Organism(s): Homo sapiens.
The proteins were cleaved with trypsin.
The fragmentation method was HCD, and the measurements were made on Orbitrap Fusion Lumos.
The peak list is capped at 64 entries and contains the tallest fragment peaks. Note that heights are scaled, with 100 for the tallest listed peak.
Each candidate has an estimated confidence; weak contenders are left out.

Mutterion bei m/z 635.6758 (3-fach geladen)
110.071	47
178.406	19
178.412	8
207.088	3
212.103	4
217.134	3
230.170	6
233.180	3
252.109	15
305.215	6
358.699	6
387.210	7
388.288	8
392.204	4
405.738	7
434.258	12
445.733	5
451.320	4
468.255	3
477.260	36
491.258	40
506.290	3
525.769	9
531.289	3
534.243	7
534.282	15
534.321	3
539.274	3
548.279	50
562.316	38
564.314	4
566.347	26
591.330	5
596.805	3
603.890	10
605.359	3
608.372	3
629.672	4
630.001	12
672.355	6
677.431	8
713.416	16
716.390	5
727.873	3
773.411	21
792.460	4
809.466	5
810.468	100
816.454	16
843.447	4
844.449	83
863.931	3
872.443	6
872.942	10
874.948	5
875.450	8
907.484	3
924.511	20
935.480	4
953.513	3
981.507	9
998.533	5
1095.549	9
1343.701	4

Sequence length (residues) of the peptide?
Residue count: 12.

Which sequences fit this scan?
  [TMTpro]-EQPGGAHNPFK[TMTpro]D, probability 99%

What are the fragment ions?
immonium H (110.071), internal NP (212.103), internal HN (252.109), whole tag (305.215), y4++ (405.738), b1+ (434.258), b7++ (491.258), y6++ (531.289), internal PGGAHN (534.243), a2+ (534.321), b8-H2O++ (539.274), b8++ (548.279), b2+ (562.316), y2+ (566.347), b9++ (596.805), precursor-H2O+++ (629.672), precursor-NH3+++ (630.001), y10++ (672.355), internal PFK[TMTpro] (677.431), y3+ (713.416), b4+ (716.390), y11-NH3++ (727.873), b5+ (773.411), y4-H2O+ (792.460), y4+ (810.468), a6+ (816.454), b6+ (844.449), y5-NH3+ (907.484), y5+ (924.511), a7+ (953.513), b7+ (981.507), b8+ (1095.549), y10+ (1343.701)